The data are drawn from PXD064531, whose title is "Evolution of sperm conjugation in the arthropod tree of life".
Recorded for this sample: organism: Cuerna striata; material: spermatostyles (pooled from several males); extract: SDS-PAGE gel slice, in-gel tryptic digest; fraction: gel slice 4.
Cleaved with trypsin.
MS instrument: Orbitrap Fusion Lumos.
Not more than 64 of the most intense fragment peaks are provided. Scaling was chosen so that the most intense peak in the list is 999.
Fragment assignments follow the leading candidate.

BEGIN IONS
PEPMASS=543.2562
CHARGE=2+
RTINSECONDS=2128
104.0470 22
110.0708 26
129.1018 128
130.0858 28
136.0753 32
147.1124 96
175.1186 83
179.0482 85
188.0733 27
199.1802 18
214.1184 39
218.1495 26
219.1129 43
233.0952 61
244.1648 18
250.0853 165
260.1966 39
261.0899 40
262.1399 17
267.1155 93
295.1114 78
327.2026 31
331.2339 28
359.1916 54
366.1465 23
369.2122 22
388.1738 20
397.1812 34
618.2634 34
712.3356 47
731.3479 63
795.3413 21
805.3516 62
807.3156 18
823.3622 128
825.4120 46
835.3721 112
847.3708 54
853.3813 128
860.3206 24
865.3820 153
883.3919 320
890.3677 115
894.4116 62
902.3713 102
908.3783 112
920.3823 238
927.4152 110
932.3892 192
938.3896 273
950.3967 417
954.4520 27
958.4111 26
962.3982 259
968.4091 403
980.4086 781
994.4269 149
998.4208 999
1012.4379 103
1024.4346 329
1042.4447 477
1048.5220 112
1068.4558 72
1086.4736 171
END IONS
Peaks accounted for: 110.0708 = imm. H, 129.1018 = y1-H2O+, 130.0858 = y1-NH3+, 147.1124 = y1+, 233.0952 = a2+, 261.0899 = b2+, 262.1399 = y2+, 712.3356 = y6+, 825.4120 = y7+, 954.4520 = y8+
Interpretation: MELNQHADK (medium)